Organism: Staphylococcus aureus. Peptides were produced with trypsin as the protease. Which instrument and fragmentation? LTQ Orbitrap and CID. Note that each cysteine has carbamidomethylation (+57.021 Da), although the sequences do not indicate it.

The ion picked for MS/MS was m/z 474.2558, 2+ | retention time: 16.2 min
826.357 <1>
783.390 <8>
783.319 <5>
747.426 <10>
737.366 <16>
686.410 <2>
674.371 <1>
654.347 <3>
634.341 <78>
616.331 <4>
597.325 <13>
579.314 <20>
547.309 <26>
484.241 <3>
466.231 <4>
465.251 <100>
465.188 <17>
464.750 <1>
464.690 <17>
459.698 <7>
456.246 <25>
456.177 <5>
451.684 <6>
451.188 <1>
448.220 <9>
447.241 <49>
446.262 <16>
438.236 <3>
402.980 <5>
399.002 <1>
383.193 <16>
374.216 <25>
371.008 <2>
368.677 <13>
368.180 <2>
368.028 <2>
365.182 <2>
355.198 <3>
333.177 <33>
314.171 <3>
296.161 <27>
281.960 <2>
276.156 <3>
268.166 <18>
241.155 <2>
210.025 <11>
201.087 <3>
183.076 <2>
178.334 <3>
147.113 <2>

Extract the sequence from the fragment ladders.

Precursor m/z = 474.2558, charge = 2+, neutral mass = 946.497 Da.

The y-ion series, read from the C-terminus, with a start of 19.018 (water plus a proton):
y1 147.113: +128.095 = K
y2 276.156: +129.043 = E
y3 333.177: +57.021 = G
y4 446.262: +113.085 = L/I
y5 547.309: +101.047 = T
y6 634.341: +87.032 = S
y7 747.426: +113.085 = L/I
What is left from the last y ion to MH+: 200.08 = a mass that would fit A + E

Take a proton (1.007) as the start and read the b series from the N-terminus:
b2 201.087: +200.080 = a mass that would fit A + E
b3 314.171: +113.084 = L/I

The steps fix {200.080}LSTLGEK, where a mass stands for residues that they leave open. Each L may be isoleucine.

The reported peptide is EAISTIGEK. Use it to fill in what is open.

200.080 Da is EA, whose residues add up to 200.080.
Its calculated mass is 946.497 Da, and the precursor gives 946.497.

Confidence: secure
Peak annotations:
parent-18^2	465.251
y(6)	634.341
y(3)	333.177
b(3)-18	296.161
y(5)	547.309
y(7)^2	374.216
y(4)	446.262
b(4)-18	383.193
b(6)-18	597.325
y(7)	747.426
b(8)-18	783.390
y(6)-18	616.331
b(7)-18	654.347
b(3)	314.171
b(5)-18	484.241
b(2)	201.087
y(2)	276.156
y(1)	147.113
b(2)-18	183.076